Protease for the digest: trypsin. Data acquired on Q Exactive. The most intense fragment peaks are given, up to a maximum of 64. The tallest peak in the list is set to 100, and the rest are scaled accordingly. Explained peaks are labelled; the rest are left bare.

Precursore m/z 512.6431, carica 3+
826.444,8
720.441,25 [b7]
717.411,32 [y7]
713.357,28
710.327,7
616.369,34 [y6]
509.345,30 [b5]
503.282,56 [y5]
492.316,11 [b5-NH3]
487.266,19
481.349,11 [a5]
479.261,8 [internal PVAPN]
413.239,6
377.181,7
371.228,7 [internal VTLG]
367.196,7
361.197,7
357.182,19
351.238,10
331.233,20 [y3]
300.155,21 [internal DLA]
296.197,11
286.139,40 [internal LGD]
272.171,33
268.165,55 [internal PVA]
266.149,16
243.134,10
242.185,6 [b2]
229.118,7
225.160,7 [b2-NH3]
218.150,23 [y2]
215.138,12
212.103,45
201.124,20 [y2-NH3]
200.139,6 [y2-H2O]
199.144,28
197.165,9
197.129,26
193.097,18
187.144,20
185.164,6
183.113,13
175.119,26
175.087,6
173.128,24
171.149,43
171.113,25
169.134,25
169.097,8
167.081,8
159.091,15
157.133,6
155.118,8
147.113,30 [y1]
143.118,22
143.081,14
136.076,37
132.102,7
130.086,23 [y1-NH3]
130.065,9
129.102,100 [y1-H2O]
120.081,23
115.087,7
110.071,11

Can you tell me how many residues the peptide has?
Length: 15 residues.

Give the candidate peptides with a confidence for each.
KLPVAPNVTLGDLAK (prob. 99%)

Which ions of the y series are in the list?
y1, y2, y3, y5, y6 and y7.

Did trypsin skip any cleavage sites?
Yes, 1: after K1.

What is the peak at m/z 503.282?
Ion: y5. m/z: 503.282. Corresponds to the last 5 residues (GDLAK), charge 1+.

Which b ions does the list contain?
b2, b5 and b7.